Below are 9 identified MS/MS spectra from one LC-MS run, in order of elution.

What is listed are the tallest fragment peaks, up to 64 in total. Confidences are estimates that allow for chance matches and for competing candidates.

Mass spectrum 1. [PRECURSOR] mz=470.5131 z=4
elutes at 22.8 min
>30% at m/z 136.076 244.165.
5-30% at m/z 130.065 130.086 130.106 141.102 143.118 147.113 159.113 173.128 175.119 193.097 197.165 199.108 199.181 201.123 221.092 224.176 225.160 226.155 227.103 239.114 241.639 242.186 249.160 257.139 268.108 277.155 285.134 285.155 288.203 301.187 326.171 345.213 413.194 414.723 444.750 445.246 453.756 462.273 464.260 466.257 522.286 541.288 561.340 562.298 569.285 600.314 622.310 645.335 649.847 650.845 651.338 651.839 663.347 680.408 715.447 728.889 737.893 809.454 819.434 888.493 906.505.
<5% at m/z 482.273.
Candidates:
  KLYGVQFHPEVVHTPK (very high, 99%)
Peak annotations:
- y1, 147.113
- y2, 244.165
- y3, 345.213
- y4, 482.273
- y4++, 241.639
- y6, 680.408
- y7, 809.454
- y8, 906.505
- y8++, 453.756
- y9++, 522.286
- y13++, 737.893
- b2, 242.186
- b4, 462.273
- b5, 561.340
- b10++, 600.314
- b11++, 649.847
- y1-NH3, 130.086
- y2-H2O, 226.155
- y4-H2O, 464.260
- y8-H2O, 888.493
- y8-H2O++, 444.750
- y11-H2O++, 650.845
- y11-NH3++, 651.338
- y13-H2O++, 728.889
- b2-H2O, 224.176
- b2-NH3, 225.160
- b4-NH3, 445.246
- p-NH3++++, 466.257
- int(YG-CO), 193.097
- int(TP), 199.108
- int(YG), 221.092
- int(PE), 227.103
- int(HT), 239.114
- int(LY-CO), 249.160
- int(FH-CO), 257.139
- int(LY), 277.155
- int(FH), 285.134
- int(GVQ), 285.155
- int(PEV), 326.171
- int(QFH), 413.194
- int(PEVVH), 562.298
- int(PEVVHT), 663.347
- imm. Y, 136.076
- y11-NH3++ isotope, 651.839

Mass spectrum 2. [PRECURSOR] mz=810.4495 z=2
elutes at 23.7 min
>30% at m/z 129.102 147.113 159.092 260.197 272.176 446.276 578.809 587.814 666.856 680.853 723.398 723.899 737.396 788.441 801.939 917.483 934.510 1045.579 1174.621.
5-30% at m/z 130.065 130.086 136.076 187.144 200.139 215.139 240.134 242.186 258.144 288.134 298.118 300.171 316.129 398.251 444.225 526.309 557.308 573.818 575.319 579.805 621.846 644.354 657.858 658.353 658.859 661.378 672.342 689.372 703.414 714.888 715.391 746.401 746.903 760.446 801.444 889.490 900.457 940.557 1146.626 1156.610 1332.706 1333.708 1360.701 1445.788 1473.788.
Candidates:
  RLQQYVEKEWIK (very high, 99%)
Peak annotations:
- y1, 147.113
- y2, 260.197
- y3, 446.276
- y4, 575.319
- y5, 703.414
- b3, 398.251
- b4, 526.309
- b5, 689.372
- b6, 788.441
- b7, 917.483
- b8, 1045.579
- b9, 1174.621
- b9++, 587.814
- b10, 1360.701
- b10++, 680.853
- b11, 1473.788
- b11++, 737.396
- y1-H2O, 129.102
- y1-NH3, 130.086
- y2-H2O, 242.186
- y4-H2O, 557.308
- y10-H2O, 1332.706
- y10-H2O++, 666.856
- y11-H2O, 1445.788
- y11-H2O++, 723.398
- b5-NH3, 672.342
- b7-NH3, 900.457
- b9-H2O, 1156.610
- b9-H2O++, 578.809
- a5, 661.378
- a6, 760.446
- a7, 889.490
- a9, 1146.626
- p-H2O++, 801.444
- p-NH3++, 801.939
- int(EK-H2O), 240.134
- int(EK), 258.144
- int(WI-CO), 272.176
- int(EW-CO), 288.134
- int(EW-H2O), 298.118
- int(WI), 300.171
- int(EW), 316.129
- int(KEW), 444.225
- imm. Y, 136.076
- imm. W, 159.092
- y11-H2O++ isotope, 723.899
- y10-H2O isotope, 1333.708

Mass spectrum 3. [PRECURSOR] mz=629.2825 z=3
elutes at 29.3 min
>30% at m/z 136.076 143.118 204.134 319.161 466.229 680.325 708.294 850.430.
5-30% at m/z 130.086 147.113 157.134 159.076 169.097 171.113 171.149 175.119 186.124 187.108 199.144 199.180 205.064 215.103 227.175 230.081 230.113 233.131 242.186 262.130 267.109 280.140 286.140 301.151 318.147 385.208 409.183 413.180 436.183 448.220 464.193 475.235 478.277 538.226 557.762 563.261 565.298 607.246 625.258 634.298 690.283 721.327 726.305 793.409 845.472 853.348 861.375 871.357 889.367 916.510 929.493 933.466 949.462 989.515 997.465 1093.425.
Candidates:
  AAHEESTYM(ox)GIDVFDGK (very high, 99%)
Peak annotations:
- y1, 147.113
- y2, 204.134
- y3, 319.161
- y4, 466.229
- y5, 565.298
- y6, 680.325
- y7, 793.409
- y8, 850.430
- y9, 997.465
- b3, 280.140
- b4, 409.183
- b5, 538.226
- b6, 625.258
- b7, 726.305
- b8, 889.367
- b10, 1093.425
- y1-NH3, 130.086
- y2-H2O, 186.124
- y2-NH3, 187.108
- y3-H2O, 301.151
- y4-H2O, 448.220
- y9-CH4SO, 933.466
- b3-H2O, 262.130
- b6-H2O, 607.246
- b7-H2O, 708.294
- b8-H2O, 871.357
- b8-H2O++, 436.183
- a8, 861.375
- int(GI-CO), 143.118
- int(GI), 171.113
- int(M(ox)G), 205.064
- int(DV), 215.103
- int(HE), 267.109
- int(GID), 286.140
- int(M(ox)GI), 318.147
- int(GIDV), 385.208
- imm. Y, 136.076

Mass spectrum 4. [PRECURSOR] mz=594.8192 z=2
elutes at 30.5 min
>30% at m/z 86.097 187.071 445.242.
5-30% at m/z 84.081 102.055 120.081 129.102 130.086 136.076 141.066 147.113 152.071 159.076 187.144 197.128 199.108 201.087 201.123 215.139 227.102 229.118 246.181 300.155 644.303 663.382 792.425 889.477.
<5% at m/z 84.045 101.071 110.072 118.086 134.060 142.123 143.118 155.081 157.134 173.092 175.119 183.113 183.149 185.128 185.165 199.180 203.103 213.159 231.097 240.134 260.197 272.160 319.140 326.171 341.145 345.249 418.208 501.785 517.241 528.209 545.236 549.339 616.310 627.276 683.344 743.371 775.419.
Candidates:
  GELPENGFVVK (very high, 99%)
Peak annotations:
- y1, 147.113
- y2, 246.181
- y3, 345.249
- y5, 549.339
- y6, 663.382
- y7, 792.425
- y8, 889.477
- y8++, 445.242
- y9++, 501.785
- b2, 187.071
- b3, 300.155
- y1-H2O, 129.102
- y1-NH3, 130.086
- a2, 159.076
- a3, 272.160
- int(PE-CO), 199.108
- int(PE), 227.102
- int(NGF), 319.140
- int(PEN), 341.145
- int(NGFV), 418.208
- int(PENGF), 545.236
- int(PENGFV), 644.303
- imm. E-H2O, 84.045
- imm. K-NH3, 84.081
- imm. L/I, 86.097
- imm. E, 102.055
- imm. F, 120.081

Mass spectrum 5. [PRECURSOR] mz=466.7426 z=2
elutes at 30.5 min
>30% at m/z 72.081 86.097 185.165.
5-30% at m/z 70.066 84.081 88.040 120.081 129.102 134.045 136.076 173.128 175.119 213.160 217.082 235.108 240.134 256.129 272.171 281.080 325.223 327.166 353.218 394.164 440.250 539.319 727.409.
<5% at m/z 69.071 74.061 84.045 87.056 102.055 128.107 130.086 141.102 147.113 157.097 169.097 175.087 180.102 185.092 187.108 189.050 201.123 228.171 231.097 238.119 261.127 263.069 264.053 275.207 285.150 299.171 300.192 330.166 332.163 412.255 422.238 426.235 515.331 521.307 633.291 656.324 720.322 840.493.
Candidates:
  IVSPAAIM(ox)D (very high, 99%)
Peak annotations:
- y1, 134.045
- y2, 281.080
- y3, 394.164
- y6, 633.291
- y7, 720.322
- b2, 213.160
- b3, 300.192
- b6, 539.319
- y2-CH4SO, 217.082
- y2-H2O, 263.069
- y3-CH4SO, 330.166
- y7-CH4SO, 656.324
- b6-H2O, 521.307
- a2, 185.165
- int(PA-CO), 141.102
- int(SP-CO), 157.097
- int(PA), 169.097
- int(SP), 185.092
- int(VS), 187.108
- int(SPA-H2O), 238.119
- int(PAA), 240.134
- int(SPA), 256.129
- int(IM(ox)), 261.127
- int(SPAA), 327.166
- int(AIM(ox)), 332.163
- int(PAAI), 353.218
- imm. P, 70.066
- imm. V, 72.081
- imm. L/I, 86.097
- imm. D, 88.040

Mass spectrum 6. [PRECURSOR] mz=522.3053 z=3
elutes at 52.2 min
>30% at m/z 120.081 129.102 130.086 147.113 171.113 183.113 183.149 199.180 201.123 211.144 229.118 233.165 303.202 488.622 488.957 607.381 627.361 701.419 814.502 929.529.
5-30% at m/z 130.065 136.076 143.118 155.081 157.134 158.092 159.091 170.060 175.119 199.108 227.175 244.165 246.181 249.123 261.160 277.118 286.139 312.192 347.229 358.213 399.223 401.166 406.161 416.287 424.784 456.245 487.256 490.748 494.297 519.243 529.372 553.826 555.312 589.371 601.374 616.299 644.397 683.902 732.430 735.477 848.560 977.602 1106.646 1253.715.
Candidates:
  TPIFEELKLFTVK (very high, 99%)
Peak annotations:
- y1, 147.113
- y2, 246.181
- y3, 347.229
- y4, 494.297
- y5, 607.381
- y6, 735.477
- y7, 848.560
- y7++, 424.784
- y8, 977.602
- y9, 1106.646
- y9++, 553.826
- y10, 1253.715
- y10++, 627.361
- y11++, 683.902
- y12++, 732.430
- y12+++, 488.622
- b2, 199.108
- b3, 312.192
- y1-H2O, 129.102
- y1-NH3, 130.086
- y5-H2O, 589.371
- a2, 171.113
- int(PIF), 358.213
- int(FEE), 406.161
- int(PIFE), 487.256
- int(IFEE), 519.243
- int(PIFEE), 616.299
- imm. F, 120.081
- y12+++ isotope, 488.957

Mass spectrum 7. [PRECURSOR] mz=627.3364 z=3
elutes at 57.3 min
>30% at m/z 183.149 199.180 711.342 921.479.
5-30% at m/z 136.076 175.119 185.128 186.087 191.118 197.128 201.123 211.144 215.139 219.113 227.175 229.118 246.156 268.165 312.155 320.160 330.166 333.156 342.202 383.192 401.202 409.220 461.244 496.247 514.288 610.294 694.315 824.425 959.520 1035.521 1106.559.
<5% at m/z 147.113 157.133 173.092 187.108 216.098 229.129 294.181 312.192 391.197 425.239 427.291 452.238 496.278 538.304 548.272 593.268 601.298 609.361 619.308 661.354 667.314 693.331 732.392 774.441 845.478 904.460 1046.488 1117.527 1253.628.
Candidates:
  ILDITAFANPITNSYAR (very high, 99%)
Peak annotations:
- y1, 175.119
- y2, 246.156
- y3, 409.220
- y4, 496.247
- y5, 610.294
- y6, 711.342
- y7, 824.425
- y8, 921.479
- y8++, 461.244
- y9, 1035.521
- y10, 1106.559
- y11, 1253.628
- b2, 227.175
- b3, 342.202
- b7, 774.441
- b8, 845.478
- b9, 959.520
- y2-NH3, 229.129
- y5-NH3, 593.268
- y6-H2O, 693.331
- y6-NH3, 694.315
- y8-NH3, 904.460
- y8-H2O++, 452.238
- b6-H2O, 609.361
- a2, 199.180
- int(TA), 173.092
- int(PI-CO), 183.149
- int(AN), 186.087
- int(AF-CO), 191.118
- int(IT-H2O), 197.128
- int(LD-CO), 201.123
- int(PI), 211.144
- int(IT), 215.139
- int(TN), 216.098
- int(AF), 219.113
- int(LD), 229.118
- int(PIT-H2O), 294.181
- int(DIT-H2O), 312.155
- int(PIT), 312.192
- int(TAF), 320.160
- int(DIT), 330.166
- int(FAN), 333.156
- int(TAFA), 391.197
- int(DITA), 401.202
- imm. Y, 136.076

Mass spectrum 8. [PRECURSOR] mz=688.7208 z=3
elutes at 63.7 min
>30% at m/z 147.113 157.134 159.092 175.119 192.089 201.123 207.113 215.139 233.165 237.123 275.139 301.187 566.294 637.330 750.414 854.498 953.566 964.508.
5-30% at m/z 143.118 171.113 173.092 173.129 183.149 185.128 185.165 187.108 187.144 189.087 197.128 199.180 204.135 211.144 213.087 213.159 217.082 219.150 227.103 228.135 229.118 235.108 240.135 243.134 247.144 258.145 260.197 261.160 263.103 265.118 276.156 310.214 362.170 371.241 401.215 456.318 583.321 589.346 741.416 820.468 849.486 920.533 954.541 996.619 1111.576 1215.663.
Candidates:
  SESLKPVIVFDVLAYVER (very high, 99%)
Peak annotations:
- y1, 175.119
- y4, 566.294
- y5, 637.330
- y6, 750.414
- y7, 849.486
- y8, 964.508
- y9, 1111.576
- b2, 217.082
- b7, 741.416
- b8, 854.498
- b9, 953.566
- b11, 1215.663
- y4-NH3++, 275.139
- a2, 189.087
- int(PVI), 310.214
- int(VFD), 362.170

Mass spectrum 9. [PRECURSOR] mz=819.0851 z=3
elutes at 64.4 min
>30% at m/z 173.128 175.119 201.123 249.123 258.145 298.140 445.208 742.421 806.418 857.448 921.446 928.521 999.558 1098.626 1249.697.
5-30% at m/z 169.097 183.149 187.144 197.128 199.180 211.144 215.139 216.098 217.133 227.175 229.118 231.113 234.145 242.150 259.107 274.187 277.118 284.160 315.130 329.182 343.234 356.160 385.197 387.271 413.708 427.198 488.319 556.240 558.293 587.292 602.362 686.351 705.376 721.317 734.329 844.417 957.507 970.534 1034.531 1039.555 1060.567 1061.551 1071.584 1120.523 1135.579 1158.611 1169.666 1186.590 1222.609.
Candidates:
  EFPAEFIQTGISTIDGM(ox)NTLVR (high, 90%)
Peak annotations:
- y1, 175.119
- y2, 274.187
- y3, 387.271
- y4, 488.319
- y5, 602.362
- y7, 806.418
- y8, 921.446
- y9, 1034.531
- y10, 1135.579
- y11, 1222.609
- b2, 277.118
- b4, 445.208
- b6, 721.317
- b10, 1120.523
- y7-CH4SO, 742.421
- y8-CH4SO, 857.448
- y9-CH4SO, 970.534
- y10-CH4SO, 1071.584
- y11-CH4SO, 1158.611
- b2-H2O, 259.107
- b3-H2O, 356.160
- b4-H2O, 427.198
- b5-H2O, 556.240
- a2, 249.123
- int(GIS), 258.145
- int(PAE), 298.140
- int(NTL), 329.182
- int(PAEFI), 558.293
- int(PAEFIQ), 686.351

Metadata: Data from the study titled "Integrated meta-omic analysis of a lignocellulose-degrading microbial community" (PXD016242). Cells separated from substrate by centrifugation, bead-beating lysis, SDS-PAGE with each lane cut into 16 slices, in-gel trypsin digestion, C18 desalting; nanoLC-MS/MS on Q Exactive, 90 min gradient, data-dependent top-10, label-free quantification. The sample: organism: SEM1b microbial consortium (Ruminiclostridium thermocellum, Coprothermobacter proteolyticus, Methanothermobacter thermautotrophicus and others); material: cells from culture; medium: spruce cellulose medium; time: 23 h. Digestion of the proteins employed trypsin. The instrument was Q Exactive, and the fragmentation method was HCD.